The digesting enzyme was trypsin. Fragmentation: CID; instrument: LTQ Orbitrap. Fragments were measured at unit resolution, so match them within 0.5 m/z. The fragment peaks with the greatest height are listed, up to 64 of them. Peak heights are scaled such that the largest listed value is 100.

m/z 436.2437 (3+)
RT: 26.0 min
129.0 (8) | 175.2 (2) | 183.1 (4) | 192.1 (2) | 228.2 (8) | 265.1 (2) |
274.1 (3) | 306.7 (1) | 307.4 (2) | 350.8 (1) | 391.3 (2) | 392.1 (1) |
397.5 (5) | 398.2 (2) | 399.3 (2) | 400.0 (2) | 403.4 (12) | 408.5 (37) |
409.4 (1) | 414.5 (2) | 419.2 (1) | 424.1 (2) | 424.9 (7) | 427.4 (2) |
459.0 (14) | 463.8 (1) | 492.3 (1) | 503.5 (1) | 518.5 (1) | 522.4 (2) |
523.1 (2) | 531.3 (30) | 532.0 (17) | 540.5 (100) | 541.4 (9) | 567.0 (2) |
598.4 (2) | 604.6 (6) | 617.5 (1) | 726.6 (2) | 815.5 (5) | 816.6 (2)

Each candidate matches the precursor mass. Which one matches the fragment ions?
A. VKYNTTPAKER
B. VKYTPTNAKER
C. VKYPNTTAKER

Answer: B
Count of matched b and y ions: 9 for A, 12 for B and 8 for C.

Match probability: 99%
Ions assigned:
b2 228.2
b3 391.3
y7(2+) 408.5
y3-18 414.5
y8(2+) 459.0
y9-18(2+) 531.3
y9(2+) 540.5
y10(2+) 604.6
y7 815.5
y7 M+1 816.6